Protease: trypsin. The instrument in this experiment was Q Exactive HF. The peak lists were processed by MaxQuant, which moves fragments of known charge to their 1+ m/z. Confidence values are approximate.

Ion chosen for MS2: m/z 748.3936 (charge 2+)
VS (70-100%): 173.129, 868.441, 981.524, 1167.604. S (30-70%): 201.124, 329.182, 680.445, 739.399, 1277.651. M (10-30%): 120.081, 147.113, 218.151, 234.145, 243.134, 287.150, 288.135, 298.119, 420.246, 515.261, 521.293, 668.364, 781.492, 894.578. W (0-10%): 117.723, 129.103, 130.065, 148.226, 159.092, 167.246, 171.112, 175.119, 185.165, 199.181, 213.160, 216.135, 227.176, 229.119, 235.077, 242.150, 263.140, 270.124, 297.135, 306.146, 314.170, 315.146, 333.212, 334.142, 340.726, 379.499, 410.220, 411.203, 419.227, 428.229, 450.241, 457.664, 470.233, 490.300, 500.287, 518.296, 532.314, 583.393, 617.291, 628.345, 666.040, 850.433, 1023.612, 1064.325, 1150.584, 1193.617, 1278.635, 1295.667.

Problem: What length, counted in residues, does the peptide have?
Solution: The peptide is 13 residues long.

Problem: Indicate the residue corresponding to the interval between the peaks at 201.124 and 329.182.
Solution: The match is glutamine (Q): gap 128.058, residue mass 128.059.

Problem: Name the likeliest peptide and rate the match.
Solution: SLQWLEAFTSVSK (0.99)

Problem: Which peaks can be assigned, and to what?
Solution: 1167.604 = y10, 868.441 = y8, 981.524 = y9, 173.129 = a2, 201.124 = b2, 329.182 = b3, 739.399 = y7, 1277.651 = y11-H2O, 668.364 = y6, 521.293 = y5, 120.081 = imm F, 420.246 = y4, 515.261 = b4, 234.145 = y2, 287.150 = int. QW-CO, 147.113 = y1, 243.134 = int. LE, 850.433 = y8-H2O, 1278.635 = y11-NH3, 315.146 = int. QW, 159.092 = imm W, 333.212 = y3, 129.103 = y1-H2O, 242.150 = int. LQ, 628.345 = b5, 428.229 = int. LQW, 216.135 = y2-H2O, 1150.584 = y10-NH3, 314.170 = int. LEA, 1295.667 = y11

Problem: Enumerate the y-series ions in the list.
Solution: y1, y2, y3, y4, y5, y6, y7, y8, y9, y10 and y11.